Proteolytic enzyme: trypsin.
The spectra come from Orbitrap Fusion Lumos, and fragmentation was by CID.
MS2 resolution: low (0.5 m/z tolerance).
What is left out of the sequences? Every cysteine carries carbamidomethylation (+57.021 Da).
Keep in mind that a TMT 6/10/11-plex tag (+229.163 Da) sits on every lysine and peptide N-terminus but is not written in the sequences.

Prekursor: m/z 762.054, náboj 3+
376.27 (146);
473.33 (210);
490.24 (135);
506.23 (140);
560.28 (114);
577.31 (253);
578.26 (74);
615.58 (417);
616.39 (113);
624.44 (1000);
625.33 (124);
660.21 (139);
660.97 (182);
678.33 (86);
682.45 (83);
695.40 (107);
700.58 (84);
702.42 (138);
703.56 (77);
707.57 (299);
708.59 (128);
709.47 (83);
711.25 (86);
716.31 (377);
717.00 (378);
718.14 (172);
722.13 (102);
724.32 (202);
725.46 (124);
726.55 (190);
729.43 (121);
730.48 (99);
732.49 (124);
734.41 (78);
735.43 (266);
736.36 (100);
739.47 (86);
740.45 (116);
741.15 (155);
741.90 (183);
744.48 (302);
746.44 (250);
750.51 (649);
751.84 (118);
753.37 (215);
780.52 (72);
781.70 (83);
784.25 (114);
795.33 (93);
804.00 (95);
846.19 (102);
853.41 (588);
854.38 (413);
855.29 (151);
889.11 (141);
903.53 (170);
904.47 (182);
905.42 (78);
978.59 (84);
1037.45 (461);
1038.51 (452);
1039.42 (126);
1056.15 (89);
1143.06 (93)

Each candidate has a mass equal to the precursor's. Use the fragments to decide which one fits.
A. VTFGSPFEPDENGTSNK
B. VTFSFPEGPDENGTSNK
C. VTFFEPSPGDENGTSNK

Answer C: VTFFEPSPGDENGTSNK. Matched b and y ions: 8 for A, 9 for B and 12 for C.

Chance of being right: 99%
Assigned peaks:
624.44,y10^2
853.41,b5
1037.45,b7
716.31,y12^2
735.43,y5
577.31,y3 or b3
724.32,b4
376.27,y1
490.24,y2
725.46,b4 13C
560.28,y3-17 or b3-17
736.36,y5 13C
804.00,b13^2
678.33,y4
978.59,y16^2 or y7